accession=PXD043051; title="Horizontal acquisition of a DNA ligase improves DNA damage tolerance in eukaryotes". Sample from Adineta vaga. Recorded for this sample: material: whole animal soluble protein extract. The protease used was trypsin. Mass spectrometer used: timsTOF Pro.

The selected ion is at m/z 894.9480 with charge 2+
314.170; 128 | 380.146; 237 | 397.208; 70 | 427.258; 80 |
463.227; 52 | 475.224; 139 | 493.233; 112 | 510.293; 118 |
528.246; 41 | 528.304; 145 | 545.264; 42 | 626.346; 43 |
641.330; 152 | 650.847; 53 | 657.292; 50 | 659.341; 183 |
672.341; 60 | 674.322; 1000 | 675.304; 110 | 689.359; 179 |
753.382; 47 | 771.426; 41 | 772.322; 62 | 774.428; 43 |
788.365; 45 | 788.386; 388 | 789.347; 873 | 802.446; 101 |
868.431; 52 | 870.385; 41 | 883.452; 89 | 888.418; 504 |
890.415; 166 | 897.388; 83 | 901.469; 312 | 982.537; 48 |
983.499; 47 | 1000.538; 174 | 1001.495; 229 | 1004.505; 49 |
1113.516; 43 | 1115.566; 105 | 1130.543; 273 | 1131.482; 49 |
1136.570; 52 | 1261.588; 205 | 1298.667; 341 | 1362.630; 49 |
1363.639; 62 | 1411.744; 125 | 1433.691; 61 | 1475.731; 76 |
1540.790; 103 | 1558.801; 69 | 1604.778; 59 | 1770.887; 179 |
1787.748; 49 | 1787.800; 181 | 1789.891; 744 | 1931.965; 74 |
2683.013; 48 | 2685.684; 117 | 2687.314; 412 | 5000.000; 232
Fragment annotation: 463.227 y4, 674.322 y6 +PN, 789.347 y7 +D, 888.418 y8 +V, 1001.495 y9 +L, 1130.543 y10 +E, 1261.588 y11 +M, 1362.630 y12 +T, 1475.731 y13 +L, 1604.778 y14 +E, 314.170 b3 +IAE, 427.258 b4 +L, 528.304 b5 +T, 659.341 b6 +M, 788.386 b7 +E, 901.469 b8 +L, 1000.538 b9 +V, 1115.566 b10 +D, 657.292 y6-NH3, 772.322 y7-NH3, 983.499 y9-H2O, 1113.516 y10-NH3, 510.293 b5-H2O, 641.330 b6-H2O, 883.452 b8-H2O, 982.537 b9-H2O, 475.224 internal ELTM, 1363.639 y12 iso1
Proposed peptide: IAELTMELVDPNSSNR
Match confidence: 99%
Not ruled out: nothing close
Theoretical neutral mass: 1787.8724 Da; Share of listed intensity explained: 56%; Precursor neutral mass: 1787.881 Da